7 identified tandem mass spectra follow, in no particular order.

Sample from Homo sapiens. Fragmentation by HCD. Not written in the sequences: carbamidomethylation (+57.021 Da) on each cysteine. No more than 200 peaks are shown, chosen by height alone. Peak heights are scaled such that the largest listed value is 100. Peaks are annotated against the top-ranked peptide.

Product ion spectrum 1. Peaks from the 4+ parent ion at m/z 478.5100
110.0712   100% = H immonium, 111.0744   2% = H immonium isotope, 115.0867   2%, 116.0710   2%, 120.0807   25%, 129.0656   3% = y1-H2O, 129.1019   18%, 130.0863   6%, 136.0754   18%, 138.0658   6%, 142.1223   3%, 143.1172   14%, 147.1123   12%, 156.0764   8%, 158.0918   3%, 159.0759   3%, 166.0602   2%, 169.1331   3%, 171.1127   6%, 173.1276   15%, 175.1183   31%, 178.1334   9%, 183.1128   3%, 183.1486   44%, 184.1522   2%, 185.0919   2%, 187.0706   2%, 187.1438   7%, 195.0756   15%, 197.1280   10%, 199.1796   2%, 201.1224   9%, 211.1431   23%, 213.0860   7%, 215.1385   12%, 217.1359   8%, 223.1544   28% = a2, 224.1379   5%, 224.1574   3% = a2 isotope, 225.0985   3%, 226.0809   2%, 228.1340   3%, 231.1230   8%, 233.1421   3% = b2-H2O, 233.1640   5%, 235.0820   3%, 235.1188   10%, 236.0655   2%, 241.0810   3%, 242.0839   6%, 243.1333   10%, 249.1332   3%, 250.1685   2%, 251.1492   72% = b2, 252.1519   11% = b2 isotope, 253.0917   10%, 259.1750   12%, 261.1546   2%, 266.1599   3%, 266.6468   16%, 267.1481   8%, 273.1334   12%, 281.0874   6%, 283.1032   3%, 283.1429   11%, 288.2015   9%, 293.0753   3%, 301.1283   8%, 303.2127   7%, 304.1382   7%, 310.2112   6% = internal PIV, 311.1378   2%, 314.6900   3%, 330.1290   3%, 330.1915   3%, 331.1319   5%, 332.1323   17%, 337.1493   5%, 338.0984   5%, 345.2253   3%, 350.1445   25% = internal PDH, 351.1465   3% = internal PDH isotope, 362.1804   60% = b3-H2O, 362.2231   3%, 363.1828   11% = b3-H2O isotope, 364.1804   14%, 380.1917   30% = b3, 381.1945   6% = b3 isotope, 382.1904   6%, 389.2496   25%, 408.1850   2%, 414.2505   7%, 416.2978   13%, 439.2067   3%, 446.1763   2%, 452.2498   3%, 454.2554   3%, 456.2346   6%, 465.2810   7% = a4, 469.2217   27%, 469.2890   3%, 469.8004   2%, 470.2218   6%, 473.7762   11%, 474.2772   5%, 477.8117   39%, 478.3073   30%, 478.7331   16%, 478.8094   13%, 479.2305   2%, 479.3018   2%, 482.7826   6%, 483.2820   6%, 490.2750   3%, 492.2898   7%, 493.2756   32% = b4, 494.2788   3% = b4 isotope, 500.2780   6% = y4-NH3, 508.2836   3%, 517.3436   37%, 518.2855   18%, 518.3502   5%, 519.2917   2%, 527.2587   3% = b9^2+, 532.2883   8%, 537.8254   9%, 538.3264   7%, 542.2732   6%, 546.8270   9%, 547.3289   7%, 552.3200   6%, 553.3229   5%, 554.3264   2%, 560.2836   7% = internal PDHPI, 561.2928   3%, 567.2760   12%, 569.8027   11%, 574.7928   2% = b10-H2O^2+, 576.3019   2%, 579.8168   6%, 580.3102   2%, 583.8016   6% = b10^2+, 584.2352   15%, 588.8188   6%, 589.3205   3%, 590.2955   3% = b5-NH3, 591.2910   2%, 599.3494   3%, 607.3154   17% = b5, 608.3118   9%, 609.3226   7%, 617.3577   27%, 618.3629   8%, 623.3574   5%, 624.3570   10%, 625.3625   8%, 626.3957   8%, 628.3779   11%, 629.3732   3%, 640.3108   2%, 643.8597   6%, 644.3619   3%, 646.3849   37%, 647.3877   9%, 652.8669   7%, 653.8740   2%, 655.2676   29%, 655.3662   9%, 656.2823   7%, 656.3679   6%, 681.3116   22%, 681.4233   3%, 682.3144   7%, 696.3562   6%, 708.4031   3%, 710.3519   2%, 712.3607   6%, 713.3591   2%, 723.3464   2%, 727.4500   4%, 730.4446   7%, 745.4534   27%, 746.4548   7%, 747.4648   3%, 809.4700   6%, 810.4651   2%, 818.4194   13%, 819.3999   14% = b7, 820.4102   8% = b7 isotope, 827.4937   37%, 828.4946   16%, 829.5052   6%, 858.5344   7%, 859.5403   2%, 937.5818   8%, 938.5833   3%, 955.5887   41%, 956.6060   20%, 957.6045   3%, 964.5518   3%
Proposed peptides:
1. HLEINPDHPIVETLRQ [probable]
Chemical formula: C84H135N25O26
Share of listed intensity explained: 24%
Residues whose order the peaks leave open: H1-L2, P6-D7, H8-P9, V11-Q16

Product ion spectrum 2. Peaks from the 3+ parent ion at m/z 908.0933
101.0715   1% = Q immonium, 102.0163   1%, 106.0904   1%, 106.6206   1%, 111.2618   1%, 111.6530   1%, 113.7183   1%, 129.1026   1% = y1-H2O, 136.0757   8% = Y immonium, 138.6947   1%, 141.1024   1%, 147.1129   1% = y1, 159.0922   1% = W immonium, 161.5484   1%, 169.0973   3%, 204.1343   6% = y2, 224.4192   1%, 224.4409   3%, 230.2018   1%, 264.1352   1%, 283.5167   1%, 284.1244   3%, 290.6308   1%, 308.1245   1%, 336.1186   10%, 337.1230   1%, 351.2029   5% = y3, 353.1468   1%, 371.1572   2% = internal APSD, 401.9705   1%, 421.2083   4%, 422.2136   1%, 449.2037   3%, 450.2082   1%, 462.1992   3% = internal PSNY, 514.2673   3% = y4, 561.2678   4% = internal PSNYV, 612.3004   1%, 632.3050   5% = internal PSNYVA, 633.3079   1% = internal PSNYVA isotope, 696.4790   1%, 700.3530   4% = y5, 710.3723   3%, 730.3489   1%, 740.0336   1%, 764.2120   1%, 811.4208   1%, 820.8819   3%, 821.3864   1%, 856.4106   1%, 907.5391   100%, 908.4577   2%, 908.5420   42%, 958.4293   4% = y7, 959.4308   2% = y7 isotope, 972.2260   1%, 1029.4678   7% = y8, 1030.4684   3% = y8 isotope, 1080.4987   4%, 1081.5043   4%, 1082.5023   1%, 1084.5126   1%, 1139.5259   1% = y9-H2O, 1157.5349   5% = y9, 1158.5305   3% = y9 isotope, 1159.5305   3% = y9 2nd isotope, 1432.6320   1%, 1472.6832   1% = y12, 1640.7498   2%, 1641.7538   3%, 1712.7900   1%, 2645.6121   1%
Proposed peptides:
1. TGYIPSNYVAPSDSIQAEEWYFGK [probable]
Chemical formula: C126H176N28O40
Share of listed intensity explained: 25%
Residues whose order the peaks leave open: T1-S12, D13-I15

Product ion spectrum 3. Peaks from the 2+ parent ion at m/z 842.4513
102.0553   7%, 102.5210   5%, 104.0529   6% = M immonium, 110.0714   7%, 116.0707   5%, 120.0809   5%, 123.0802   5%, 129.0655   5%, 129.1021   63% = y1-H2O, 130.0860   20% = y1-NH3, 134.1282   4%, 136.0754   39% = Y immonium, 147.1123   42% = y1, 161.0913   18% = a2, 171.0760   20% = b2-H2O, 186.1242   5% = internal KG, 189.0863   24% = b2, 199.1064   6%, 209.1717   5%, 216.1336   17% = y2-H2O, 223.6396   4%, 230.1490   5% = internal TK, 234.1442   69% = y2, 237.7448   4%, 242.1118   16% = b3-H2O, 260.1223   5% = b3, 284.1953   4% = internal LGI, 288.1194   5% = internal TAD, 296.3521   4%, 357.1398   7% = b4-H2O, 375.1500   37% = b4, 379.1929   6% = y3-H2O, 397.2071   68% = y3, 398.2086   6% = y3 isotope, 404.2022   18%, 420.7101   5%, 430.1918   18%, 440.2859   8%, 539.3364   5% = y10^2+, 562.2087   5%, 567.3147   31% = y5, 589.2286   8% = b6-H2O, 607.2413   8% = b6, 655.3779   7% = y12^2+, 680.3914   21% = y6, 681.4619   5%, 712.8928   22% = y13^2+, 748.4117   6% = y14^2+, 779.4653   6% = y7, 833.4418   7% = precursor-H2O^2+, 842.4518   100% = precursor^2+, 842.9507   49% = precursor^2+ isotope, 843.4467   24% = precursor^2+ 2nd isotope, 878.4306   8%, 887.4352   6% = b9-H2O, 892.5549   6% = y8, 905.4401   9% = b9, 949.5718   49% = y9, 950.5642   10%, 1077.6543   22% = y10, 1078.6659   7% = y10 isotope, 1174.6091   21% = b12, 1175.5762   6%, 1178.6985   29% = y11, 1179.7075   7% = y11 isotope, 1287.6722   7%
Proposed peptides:
1. STADMTKGLVLGIYSK [secure]
Chemical formula: C74H126N18O24S
Share of listed intensity explained: 86%
Residues whose order the peaks leave open: S1-T2

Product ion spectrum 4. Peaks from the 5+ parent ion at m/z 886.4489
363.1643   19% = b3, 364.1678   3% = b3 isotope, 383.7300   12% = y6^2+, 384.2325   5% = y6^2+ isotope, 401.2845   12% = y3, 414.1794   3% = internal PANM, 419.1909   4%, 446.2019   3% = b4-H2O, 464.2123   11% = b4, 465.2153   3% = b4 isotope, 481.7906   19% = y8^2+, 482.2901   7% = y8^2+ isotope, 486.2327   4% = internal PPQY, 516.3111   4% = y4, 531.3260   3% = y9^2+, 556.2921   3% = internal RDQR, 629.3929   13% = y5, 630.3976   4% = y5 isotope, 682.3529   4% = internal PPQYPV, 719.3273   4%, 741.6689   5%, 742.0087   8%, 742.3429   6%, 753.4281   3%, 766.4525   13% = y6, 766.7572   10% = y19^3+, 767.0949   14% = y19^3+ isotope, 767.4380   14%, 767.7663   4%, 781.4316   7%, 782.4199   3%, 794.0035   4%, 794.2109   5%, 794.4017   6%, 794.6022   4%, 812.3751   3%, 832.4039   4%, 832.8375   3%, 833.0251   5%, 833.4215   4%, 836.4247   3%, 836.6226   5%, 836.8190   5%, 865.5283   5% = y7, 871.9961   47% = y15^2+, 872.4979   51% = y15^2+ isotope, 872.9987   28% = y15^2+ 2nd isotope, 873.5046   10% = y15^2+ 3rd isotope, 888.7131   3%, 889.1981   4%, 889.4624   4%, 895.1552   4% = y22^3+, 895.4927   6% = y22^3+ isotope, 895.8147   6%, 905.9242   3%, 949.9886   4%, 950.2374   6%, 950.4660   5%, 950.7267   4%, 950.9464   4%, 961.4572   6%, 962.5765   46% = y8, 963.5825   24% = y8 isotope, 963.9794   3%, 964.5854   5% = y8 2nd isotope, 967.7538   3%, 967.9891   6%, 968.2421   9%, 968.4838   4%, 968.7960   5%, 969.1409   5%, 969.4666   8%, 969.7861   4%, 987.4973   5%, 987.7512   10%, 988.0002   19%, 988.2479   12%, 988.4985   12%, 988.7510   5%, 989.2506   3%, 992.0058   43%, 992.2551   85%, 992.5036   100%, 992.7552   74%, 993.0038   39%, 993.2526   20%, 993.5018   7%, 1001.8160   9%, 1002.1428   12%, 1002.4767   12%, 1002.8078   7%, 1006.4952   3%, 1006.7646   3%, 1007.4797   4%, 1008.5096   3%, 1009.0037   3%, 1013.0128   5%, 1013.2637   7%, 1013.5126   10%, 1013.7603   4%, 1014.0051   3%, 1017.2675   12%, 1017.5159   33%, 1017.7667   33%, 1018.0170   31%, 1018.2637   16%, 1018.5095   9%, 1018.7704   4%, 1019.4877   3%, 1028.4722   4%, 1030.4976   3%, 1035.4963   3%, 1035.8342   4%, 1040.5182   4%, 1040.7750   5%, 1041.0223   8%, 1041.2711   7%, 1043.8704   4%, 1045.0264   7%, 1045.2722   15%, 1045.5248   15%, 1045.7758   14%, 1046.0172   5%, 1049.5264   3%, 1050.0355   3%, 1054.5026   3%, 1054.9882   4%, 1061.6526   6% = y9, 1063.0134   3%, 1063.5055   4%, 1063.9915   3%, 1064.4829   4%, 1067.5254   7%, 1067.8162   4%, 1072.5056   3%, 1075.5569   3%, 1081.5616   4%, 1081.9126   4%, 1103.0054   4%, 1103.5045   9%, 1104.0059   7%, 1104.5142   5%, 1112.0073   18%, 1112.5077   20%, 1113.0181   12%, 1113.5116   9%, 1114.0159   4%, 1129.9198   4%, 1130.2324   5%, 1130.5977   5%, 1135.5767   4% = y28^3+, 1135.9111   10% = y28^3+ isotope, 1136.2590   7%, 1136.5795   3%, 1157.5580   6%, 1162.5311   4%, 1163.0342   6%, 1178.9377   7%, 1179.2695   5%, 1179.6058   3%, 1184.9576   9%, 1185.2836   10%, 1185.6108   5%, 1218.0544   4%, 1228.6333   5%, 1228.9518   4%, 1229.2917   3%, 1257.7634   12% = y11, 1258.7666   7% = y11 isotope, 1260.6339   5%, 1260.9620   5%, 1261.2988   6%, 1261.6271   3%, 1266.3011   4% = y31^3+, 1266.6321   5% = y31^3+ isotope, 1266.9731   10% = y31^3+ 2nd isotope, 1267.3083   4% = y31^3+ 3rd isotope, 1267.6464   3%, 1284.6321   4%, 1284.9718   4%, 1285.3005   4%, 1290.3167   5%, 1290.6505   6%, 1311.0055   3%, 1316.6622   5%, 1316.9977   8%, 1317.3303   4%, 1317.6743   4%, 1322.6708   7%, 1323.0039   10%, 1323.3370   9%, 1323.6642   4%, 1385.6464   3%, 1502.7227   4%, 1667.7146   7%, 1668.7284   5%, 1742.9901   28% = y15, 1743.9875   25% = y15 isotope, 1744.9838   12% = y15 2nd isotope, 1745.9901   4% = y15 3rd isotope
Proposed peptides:
1. YAQTPANMFYIVACDNRDQRRDPPQYPVVPVHLDRII [probable]
Chemical formula: C197H303N57O56S2
Share of listed intensity explained: 29%
Residues whose order the peaks leave open: Y1-Q3, P5-A6, N7-F9, Y10-D15, N16-D18, Q19-D22, P23-Y26, P27-V28, R35-I37

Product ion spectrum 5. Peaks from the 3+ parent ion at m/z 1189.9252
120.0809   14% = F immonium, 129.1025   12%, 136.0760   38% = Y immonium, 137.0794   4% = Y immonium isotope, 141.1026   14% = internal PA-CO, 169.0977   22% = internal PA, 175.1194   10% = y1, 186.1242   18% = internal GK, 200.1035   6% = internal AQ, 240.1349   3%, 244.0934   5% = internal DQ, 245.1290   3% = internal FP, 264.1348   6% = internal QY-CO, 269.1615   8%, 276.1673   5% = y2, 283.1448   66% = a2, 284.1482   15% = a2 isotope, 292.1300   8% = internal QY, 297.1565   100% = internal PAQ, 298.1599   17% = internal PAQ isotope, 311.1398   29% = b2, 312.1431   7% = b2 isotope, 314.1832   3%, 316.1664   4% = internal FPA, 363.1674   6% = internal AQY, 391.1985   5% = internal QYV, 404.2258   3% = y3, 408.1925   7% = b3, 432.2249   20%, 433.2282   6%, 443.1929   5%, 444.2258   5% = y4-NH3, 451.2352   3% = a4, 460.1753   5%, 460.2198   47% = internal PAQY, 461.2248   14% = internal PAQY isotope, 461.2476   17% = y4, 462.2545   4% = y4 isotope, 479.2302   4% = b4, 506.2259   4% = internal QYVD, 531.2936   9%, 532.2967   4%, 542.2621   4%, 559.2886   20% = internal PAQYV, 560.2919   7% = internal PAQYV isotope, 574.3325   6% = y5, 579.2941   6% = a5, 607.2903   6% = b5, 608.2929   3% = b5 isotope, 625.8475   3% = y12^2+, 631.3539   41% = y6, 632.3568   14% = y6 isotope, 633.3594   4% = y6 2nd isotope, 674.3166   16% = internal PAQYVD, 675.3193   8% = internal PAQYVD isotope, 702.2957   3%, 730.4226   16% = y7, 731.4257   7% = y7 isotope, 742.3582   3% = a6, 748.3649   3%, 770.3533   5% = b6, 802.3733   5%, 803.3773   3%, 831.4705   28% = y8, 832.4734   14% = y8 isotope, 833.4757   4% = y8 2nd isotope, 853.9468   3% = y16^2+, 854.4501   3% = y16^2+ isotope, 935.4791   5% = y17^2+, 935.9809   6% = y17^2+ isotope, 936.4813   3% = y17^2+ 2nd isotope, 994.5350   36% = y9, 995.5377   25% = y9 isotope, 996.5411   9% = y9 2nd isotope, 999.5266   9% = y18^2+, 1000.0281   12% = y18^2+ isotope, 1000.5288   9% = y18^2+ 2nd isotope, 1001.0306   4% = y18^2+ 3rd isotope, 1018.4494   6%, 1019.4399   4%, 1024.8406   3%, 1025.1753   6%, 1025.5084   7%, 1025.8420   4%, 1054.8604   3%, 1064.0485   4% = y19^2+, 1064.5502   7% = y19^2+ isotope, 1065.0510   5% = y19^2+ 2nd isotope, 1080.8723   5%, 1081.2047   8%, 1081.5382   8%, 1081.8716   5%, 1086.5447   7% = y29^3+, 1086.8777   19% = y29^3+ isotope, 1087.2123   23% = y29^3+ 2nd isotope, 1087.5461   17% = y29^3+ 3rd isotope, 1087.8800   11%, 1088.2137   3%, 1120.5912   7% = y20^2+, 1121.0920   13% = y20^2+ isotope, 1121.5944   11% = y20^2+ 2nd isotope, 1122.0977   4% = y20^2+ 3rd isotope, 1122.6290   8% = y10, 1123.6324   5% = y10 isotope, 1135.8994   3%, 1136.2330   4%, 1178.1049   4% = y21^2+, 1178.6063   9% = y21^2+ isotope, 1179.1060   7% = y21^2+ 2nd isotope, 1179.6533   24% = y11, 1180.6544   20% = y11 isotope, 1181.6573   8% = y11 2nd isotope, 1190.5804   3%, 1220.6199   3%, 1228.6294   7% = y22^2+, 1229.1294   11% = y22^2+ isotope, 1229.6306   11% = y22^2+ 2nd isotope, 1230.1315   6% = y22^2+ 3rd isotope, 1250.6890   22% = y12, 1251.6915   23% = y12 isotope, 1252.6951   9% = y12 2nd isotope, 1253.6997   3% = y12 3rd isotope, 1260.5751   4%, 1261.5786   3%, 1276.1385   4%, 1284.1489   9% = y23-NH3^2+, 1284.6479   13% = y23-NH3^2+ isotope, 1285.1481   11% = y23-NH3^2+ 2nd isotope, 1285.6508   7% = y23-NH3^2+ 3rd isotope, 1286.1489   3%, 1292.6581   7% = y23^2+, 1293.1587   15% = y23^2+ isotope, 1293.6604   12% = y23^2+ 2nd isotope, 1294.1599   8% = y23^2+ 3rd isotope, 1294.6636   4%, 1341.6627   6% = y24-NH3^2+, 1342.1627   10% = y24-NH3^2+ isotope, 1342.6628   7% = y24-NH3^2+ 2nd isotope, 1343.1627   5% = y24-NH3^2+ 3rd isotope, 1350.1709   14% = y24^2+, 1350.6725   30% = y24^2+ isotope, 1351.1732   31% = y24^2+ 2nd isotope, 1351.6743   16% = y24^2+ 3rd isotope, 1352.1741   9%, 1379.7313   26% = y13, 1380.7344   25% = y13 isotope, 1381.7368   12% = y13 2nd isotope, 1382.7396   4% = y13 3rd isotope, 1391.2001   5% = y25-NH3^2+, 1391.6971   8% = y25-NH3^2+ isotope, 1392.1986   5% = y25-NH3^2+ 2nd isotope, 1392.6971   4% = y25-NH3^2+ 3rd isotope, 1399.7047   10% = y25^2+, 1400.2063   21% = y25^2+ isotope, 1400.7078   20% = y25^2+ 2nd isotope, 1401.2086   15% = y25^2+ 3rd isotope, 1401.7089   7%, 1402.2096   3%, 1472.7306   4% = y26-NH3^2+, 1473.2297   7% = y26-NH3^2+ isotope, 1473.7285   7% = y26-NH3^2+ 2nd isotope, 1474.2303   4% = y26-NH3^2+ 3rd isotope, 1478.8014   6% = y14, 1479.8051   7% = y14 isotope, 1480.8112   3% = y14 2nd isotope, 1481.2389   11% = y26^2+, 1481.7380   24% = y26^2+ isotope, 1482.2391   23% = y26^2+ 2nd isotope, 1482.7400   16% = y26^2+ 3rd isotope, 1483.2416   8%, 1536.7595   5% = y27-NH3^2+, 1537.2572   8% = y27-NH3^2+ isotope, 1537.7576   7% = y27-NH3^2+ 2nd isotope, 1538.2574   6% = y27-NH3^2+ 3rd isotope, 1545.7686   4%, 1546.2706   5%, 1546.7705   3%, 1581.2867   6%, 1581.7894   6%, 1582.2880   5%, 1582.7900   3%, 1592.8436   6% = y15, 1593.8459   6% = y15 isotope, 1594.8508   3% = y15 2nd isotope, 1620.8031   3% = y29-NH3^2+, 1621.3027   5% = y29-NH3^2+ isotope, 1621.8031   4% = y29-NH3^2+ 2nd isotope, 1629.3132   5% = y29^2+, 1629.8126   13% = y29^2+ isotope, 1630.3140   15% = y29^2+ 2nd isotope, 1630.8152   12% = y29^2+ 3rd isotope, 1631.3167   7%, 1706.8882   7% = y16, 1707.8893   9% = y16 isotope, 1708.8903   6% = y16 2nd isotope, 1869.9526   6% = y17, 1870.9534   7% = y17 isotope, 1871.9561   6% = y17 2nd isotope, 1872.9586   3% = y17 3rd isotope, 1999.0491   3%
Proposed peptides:
1. YFPAQYVDQTDLEKYNNVEAGKYTVGLGQTR [secure]
Chemical formula: C160H239N41O52
Share of listed intensity explained: 87%
Residues whose order the peaks leave open: Y1-F2

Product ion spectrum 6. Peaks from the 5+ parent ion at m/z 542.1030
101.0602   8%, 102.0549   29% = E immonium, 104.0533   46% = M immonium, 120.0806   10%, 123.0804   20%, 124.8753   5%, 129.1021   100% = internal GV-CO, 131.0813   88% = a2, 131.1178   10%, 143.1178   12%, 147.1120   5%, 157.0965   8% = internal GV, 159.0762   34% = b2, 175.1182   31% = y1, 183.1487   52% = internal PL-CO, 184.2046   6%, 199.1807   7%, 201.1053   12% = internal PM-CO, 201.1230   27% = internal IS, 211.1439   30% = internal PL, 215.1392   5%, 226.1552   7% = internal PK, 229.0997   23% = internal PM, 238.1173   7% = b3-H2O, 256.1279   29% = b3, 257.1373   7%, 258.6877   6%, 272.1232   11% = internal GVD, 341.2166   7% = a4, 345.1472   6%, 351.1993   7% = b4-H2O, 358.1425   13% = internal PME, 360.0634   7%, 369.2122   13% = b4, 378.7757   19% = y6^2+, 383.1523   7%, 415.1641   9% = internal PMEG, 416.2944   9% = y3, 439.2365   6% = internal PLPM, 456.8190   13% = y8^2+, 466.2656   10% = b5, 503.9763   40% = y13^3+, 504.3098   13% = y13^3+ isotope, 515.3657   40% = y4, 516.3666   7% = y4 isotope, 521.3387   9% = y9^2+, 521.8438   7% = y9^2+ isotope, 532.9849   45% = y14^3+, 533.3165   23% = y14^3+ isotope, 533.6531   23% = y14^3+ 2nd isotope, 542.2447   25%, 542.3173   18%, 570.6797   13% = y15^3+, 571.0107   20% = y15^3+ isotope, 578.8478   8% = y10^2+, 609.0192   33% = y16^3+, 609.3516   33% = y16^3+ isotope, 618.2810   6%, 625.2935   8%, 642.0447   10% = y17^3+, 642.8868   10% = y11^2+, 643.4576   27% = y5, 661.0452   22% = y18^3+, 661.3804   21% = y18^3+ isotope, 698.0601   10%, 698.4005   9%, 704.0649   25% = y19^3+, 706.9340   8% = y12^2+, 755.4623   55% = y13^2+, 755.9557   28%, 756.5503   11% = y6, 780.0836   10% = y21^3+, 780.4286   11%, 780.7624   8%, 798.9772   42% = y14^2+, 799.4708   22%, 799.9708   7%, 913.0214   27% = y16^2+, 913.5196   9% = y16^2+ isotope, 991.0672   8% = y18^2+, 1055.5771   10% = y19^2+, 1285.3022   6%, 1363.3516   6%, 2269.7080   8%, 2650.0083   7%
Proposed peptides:
1. SAPLPMEGVDISPKQDEGVLKVIKR [secure]
Chemical formula: C119H204N32O37S
Share of listed intensity explained: 81%
Residues whose order the peaks leave open: S1-A2, G18-V19, I23-K24

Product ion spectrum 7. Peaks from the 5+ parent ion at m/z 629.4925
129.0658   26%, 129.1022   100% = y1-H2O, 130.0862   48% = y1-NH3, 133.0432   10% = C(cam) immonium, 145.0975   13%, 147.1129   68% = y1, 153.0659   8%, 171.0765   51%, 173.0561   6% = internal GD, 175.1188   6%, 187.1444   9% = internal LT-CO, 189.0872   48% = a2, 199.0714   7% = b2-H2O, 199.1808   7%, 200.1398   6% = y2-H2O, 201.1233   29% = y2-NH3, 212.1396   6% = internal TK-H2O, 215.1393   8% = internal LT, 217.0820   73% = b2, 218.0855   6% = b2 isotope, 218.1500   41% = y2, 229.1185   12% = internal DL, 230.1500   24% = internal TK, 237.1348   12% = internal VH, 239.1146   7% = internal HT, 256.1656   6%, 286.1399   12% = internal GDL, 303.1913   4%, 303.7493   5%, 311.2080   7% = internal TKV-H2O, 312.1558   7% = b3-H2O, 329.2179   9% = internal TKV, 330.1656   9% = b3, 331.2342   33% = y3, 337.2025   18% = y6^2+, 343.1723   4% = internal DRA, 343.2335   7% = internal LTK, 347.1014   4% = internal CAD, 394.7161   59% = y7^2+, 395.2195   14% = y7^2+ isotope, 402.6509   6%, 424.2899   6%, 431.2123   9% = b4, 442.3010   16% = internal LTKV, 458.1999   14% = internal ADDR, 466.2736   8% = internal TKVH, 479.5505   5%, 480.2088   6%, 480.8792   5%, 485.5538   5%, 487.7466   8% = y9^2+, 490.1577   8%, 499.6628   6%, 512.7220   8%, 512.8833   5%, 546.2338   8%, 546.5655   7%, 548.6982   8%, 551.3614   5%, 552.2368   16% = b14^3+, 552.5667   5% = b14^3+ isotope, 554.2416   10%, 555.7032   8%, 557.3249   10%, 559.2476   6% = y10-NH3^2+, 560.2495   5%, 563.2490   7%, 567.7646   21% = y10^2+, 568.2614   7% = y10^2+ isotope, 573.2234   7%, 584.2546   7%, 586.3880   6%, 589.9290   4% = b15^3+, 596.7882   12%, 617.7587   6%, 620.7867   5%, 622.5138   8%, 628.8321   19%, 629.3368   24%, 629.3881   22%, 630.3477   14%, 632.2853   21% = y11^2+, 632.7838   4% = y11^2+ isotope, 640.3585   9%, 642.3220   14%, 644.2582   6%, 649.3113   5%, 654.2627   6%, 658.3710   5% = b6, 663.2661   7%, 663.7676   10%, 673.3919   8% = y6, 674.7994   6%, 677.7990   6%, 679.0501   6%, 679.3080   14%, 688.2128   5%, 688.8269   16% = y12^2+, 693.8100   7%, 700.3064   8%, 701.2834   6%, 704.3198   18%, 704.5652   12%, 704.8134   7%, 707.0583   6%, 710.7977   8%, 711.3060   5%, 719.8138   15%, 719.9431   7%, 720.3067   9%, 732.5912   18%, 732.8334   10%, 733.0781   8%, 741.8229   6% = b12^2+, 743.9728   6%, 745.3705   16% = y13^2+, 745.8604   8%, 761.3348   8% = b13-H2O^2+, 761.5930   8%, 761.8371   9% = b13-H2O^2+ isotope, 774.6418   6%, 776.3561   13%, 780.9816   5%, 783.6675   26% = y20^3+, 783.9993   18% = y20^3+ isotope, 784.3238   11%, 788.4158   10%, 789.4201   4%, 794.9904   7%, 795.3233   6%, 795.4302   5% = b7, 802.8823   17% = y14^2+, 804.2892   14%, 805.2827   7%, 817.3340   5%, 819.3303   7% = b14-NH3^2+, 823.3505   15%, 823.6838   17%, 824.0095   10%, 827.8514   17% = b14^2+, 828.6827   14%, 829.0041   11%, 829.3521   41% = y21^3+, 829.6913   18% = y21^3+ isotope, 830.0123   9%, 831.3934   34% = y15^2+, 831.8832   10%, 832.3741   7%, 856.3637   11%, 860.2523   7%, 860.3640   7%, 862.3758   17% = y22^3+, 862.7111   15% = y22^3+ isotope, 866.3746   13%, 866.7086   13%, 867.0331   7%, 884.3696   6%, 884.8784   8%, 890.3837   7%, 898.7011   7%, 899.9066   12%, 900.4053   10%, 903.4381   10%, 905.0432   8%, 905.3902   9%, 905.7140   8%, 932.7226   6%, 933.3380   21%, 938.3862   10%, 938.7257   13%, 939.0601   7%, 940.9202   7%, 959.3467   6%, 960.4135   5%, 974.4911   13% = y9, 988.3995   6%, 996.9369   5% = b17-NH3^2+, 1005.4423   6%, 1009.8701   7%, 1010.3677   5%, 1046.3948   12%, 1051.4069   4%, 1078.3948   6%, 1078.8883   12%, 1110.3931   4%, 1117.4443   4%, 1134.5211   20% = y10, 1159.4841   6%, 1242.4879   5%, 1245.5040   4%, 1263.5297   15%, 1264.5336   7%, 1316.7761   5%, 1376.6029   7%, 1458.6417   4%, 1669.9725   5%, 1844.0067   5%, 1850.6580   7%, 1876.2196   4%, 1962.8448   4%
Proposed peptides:
1. TDLTKVHTECCHGDLLECADDRADLAK [secure]
Chemical formula: C127H207N39O48S3
Share of listed intensity explained: 50%
Residues whose order the peaks leave open: T1-D2, T8-H12, A19-D20, R22-D24